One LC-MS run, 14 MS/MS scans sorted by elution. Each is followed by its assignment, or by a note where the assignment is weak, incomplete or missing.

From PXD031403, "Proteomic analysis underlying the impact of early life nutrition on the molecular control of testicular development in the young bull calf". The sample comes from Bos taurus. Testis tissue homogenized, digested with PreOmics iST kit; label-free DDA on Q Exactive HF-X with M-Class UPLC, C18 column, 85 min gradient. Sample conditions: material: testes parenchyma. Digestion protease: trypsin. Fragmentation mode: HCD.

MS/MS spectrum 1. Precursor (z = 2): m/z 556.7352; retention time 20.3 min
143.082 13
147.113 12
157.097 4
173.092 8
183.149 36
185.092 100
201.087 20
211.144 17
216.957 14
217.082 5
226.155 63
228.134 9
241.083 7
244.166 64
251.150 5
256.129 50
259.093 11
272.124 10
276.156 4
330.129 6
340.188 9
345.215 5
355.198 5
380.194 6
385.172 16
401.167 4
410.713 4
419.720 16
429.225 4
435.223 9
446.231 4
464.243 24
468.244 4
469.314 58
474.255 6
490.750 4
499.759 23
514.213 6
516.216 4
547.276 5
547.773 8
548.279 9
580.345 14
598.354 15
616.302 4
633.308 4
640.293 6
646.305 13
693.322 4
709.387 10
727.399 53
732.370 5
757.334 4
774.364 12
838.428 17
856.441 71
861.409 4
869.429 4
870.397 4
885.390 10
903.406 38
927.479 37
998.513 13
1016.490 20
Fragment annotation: nothing assigned
Top candidate: not identified

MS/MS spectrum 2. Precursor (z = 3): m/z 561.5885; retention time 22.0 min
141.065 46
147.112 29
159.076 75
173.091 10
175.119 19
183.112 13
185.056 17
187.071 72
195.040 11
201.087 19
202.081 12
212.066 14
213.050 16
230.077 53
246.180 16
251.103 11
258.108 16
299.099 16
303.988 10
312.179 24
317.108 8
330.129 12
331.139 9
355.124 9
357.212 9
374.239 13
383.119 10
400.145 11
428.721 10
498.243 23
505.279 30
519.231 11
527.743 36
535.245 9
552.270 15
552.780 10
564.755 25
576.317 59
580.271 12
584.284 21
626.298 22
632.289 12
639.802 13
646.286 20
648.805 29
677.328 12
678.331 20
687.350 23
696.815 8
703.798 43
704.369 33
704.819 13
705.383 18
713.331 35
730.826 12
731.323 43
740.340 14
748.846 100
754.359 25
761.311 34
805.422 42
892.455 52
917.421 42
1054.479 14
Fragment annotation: nothing assigned
Top candidate: unidentified
Part of the spectrum fits: DNSTQAMQVK/2 at m/z 561.27, with y1 147.11 | b2 230.08 | y2 246.18 | b3 317.11 | y3 374.24 | y4 505.28 | y5 576.32 | y7 805.42 | y8 892.46

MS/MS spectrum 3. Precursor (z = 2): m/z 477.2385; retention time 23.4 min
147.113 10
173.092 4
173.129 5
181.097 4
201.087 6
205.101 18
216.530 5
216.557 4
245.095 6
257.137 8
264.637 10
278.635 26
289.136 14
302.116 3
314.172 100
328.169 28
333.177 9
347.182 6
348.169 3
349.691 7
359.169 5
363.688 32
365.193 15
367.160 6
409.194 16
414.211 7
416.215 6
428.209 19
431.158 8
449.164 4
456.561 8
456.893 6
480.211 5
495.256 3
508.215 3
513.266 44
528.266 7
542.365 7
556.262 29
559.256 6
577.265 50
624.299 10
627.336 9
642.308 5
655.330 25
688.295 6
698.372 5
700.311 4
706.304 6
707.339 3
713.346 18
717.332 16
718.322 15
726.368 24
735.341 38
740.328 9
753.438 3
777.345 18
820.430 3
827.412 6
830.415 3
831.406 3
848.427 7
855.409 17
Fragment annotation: nothing assigned
Top candidate: not identified

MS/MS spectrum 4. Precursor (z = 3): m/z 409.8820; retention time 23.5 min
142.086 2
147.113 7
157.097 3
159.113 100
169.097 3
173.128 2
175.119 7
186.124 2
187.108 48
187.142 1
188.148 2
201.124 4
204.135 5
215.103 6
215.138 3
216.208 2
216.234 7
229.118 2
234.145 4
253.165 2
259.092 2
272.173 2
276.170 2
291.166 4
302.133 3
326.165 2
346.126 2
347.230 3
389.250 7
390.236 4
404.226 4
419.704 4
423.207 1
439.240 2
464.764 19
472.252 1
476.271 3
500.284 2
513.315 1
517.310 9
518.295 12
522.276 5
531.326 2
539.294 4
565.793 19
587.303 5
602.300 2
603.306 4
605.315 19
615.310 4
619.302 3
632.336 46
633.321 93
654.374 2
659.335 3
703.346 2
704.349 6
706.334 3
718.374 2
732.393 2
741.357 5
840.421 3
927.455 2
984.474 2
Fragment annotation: y1 147.11 | y2 204.14 | y3 291.17 | y4 390.24 | y7 659.34 | y9++ 464.76 | y10++ 522.28 | y11++ 565.79 | b8++ 419.70 | y2-H2O 186.12 | y2-NH3 187.11 | a2 157.10 | internal DVS 302.13 | internal SDLR 472.25
Top candidate: PSDLRPGDVSGK
Estimated probability: 0.90
Could also be: none

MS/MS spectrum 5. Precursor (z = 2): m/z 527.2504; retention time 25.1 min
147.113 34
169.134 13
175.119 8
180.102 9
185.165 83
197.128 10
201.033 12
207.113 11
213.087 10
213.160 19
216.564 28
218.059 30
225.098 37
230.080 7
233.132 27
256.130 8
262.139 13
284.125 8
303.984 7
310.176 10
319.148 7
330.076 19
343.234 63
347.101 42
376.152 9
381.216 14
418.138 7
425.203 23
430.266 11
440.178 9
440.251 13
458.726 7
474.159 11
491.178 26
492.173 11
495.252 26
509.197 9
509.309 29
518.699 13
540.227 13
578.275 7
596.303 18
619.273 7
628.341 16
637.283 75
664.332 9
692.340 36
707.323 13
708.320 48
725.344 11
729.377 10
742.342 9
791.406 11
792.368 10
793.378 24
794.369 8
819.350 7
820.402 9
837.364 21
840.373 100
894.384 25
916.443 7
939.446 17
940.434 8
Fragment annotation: y1 147.11 | y5 664.33 | y6 793.38 | y6-CH4SO 729.38 | b2-CH4SO 197.13 | a2 233.13 | prec-CH4SO++ 495.25
Top candidate: M(+15.99)LEEM(+15.99)QIK
Estimated probability: 0.30
Could also be: none
Probably co-isolated: LVDETGQYK/2 at m/z 526.77, with b2 213.16 | y2 310.18 | y5 596.30 | y6 725.34 | y7 840.37 | y8 939.45

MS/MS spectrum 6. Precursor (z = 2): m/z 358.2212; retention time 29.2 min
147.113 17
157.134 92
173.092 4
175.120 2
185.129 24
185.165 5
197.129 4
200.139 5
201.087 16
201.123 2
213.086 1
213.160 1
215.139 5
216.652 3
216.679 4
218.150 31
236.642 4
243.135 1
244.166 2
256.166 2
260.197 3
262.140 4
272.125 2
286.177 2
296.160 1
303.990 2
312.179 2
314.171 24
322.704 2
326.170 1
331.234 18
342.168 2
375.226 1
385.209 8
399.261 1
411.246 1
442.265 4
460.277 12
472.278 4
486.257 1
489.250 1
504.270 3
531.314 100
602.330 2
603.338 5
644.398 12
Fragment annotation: y1 147.11 | y2 218.15 | y3 331.23 | y4 460.28 | y5 531.31 | y6 644.40 | y6++ 322.70 | b2 185.13 | b3 256.17 | b4 385.21 | y2-H2O 200.14 | y2-NH3 201.12 | y4-H2O 442.27 | a2 157.13 | internal AE-CO 173.09 | internal AE 201.09 | internal EI-CO 215.14 | internal EI 243.14 | internal LAE-H2O 296.16 | internal LAE 314.17
Top candidate: ALAEIAK
Estimated probability: 0.90
Could also be: none

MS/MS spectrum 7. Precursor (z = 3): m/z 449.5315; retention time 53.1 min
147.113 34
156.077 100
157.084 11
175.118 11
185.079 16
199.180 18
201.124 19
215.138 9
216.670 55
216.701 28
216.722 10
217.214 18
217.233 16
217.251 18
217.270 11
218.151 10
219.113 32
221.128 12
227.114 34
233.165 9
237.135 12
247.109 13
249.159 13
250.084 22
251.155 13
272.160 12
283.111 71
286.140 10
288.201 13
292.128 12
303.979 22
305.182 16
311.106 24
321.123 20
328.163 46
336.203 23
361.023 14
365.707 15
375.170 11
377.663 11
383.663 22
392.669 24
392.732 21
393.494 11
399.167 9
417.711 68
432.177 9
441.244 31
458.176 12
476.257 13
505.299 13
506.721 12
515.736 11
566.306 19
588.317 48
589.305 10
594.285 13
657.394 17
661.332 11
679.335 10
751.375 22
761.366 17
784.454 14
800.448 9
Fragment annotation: nothing assigned
Top candidate: none found

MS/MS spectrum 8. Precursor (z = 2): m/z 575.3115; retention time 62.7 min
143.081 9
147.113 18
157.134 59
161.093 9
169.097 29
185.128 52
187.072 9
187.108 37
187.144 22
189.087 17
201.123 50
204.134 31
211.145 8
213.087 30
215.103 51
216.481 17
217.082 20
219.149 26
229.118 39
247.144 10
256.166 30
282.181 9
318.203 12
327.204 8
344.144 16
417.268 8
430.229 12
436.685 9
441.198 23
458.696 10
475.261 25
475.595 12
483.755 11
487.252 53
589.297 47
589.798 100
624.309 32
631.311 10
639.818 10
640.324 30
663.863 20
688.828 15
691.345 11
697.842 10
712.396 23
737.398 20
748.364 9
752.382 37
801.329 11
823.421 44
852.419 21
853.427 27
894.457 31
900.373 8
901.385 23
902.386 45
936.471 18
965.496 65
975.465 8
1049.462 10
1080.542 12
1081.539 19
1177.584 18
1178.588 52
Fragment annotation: nothing assigned
Top candidate: no confident match
Part of the spectrum fits: VDIDTPDIDIHGPEGK/3 at m/z 574.28, with y1 147.11 | y2 204.13 | b2 215.10 | y4 430.23 | y5 487.25 | y6 624.31 | y7 737.40 | y8 852.42 | y11 1177.58

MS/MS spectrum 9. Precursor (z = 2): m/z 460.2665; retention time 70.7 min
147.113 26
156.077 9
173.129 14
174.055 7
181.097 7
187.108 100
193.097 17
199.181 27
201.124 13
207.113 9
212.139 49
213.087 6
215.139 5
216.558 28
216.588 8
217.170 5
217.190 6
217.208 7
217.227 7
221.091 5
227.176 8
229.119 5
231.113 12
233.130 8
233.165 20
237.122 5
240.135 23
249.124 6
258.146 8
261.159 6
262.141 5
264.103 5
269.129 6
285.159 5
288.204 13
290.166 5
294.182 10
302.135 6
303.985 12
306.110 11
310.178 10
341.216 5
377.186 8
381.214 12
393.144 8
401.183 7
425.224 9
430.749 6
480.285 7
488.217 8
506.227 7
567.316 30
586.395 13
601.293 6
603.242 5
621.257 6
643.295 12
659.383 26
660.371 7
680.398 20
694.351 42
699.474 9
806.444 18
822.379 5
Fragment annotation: y1 147.11 | y2 262.14 | y6 659.38 | y7 806.44 | b2 261.16 | a2 233.17
Top candidate: LFGNILDK
Estimated probability: 0.45
Could also be: none

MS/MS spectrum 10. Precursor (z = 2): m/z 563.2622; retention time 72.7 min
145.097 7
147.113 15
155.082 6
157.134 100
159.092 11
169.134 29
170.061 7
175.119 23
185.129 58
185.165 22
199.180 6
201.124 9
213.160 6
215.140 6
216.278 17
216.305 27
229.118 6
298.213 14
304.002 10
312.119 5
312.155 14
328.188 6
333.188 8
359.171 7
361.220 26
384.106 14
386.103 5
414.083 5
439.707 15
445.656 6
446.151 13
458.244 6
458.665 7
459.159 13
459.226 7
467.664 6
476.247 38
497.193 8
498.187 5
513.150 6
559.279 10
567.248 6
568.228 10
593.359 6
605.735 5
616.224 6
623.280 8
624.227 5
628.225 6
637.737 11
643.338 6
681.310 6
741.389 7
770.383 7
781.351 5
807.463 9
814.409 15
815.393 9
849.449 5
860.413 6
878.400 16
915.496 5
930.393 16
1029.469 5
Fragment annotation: nothing assigned
Top candidate: unassigned

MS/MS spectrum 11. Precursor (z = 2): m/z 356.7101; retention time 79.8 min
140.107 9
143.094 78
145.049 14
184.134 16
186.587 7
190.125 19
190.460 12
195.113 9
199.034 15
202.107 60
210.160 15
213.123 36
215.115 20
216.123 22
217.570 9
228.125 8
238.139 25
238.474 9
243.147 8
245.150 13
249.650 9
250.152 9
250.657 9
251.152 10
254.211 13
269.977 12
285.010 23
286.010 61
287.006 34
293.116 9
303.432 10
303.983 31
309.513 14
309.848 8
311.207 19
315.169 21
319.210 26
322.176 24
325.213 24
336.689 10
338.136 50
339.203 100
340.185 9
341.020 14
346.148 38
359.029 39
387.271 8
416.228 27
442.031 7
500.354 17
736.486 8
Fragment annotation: nothing assigned
Top candidate: none found

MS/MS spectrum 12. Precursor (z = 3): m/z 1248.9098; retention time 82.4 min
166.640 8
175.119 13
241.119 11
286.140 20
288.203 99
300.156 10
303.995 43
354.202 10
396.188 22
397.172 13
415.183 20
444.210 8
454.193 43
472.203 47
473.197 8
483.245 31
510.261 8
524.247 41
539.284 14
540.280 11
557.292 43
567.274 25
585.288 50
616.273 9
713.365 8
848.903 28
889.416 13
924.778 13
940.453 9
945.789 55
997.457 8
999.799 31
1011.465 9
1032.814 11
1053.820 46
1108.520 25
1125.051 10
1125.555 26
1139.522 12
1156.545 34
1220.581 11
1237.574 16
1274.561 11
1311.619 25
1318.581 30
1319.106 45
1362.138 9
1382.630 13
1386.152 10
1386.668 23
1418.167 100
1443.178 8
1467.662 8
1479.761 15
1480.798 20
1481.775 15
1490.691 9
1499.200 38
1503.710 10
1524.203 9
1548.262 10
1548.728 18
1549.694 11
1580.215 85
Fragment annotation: nothing assigned
Top candidate: none found

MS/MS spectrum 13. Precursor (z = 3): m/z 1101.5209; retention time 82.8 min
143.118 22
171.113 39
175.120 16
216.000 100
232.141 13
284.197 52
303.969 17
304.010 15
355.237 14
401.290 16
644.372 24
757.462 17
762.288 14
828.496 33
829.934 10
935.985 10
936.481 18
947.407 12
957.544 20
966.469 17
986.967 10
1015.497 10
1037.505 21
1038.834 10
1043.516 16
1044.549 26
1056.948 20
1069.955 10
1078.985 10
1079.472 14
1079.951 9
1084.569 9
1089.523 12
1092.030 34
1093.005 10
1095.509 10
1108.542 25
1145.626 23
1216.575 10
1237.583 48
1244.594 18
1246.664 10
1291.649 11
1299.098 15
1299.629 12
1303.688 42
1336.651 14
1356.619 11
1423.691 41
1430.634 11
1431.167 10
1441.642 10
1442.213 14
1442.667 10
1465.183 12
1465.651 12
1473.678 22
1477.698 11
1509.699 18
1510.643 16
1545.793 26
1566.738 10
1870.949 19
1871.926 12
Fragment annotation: nothing assigned
Top candidate: no peptide assigned
Part of the spectrum fits: EMEENFSVEAANYQDTIGR/2 at m/z 1101.98, with y1 175.12 | y2 232.14 | y8 966.47 | y9 1037.51 | y10 1108.54 | y11 1237.58 | y12 1336.65 | y13 1423.69

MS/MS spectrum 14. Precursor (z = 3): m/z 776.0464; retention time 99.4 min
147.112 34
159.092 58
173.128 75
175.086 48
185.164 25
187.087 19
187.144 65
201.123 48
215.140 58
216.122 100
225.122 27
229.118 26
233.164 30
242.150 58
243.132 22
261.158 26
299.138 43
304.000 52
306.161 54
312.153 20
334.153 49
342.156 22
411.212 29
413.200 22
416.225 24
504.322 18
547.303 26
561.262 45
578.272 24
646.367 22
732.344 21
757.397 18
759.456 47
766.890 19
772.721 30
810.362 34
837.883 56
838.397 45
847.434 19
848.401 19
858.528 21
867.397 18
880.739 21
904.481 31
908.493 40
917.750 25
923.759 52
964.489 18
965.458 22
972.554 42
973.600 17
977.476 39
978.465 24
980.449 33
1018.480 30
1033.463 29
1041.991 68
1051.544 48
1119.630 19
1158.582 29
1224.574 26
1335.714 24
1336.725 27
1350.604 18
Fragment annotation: nothing assigned
Top candidate: no peptide assigned